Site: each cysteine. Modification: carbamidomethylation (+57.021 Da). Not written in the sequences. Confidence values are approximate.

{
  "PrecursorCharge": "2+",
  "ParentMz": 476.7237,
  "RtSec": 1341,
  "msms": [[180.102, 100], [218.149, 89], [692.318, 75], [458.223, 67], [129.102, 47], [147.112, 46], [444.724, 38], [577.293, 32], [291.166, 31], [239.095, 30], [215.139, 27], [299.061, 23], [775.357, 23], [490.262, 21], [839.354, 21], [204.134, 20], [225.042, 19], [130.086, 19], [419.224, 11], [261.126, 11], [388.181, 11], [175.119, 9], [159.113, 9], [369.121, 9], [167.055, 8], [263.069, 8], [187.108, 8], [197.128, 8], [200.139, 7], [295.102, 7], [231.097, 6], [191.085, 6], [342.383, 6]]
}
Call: LM[Oxidation]DSAGASGK
Conf.: firm
Formula: C37H65N11O16S; Theoretical neutral mass: 951.4331 Da; Precursor error: -0.3 ppm; Matched intensity: 48%; Neutral mass: 951.433 Da
Annotation:
y1: 147.112
y2: 204.134
y3: 291.166
y5: 419.224
y6: 490.262
y7: 577.293
y8: 692.318
y9: 839.354
b2: 261.126
y1-H2O: 129.102
y1-NH3: 130.086
y2-NH3: 187.108
y9-CH4SO: 775.357
b2-CH4SO: 197.128
p-CH4SO²⁺: 444.724

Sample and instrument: Digested with trypsin. Note that the instrument was Q Exactive HF.